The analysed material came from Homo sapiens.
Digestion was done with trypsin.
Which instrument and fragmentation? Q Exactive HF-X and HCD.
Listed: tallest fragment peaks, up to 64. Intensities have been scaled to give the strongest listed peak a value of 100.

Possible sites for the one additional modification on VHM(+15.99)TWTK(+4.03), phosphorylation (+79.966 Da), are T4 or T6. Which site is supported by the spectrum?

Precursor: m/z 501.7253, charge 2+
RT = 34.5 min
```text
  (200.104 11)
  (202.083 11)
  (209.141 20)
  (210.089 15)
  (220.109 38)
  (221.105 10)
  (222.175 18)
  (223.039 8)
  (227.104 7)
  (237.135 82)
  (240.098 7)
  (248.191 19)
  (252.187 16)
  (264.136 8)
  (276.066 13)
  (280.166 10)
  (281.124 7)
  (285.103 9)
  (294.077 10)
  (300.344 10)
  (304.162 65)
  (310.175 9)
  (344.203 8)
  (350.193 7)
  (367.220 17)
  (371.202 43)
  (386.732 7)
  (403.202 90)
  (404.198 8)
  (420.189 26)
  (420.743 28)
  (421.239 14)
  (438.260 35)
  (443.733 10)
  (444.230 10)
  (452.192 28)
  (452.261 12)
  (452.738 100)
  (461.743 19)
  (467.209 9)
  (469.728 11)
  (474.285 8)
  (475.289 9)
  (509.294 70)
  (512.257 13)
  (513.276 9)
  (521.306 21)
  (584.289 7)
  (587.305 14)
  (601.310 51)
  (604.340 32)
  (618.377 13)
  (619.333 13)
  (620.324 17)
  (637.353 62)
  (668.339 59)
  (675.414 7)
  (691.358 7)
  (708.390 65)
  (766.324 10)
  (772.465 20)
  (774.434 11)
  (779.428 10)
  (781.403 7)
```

It sits on T4: VHM(+15.99)T(+79.97)WTK(+4.03). T4 fits y2 at 252.187 and y3 at 438.260; the alternative, T6, fails to.

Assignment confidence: fairly high
Peak identities:
209.141 a2
237.135 b2
252.187 y2
403.202 y6-H3PO4 2+
421.239 y3-NH3
438.260 y3
452.192 y6 2+
452.738 prec-H3PO4 2+
467.209 b4-H3PO4
469.728 prec-CH4SO 2+
521.306 y4-H3PO4
668.339 y5-H3PO4
766.324 y5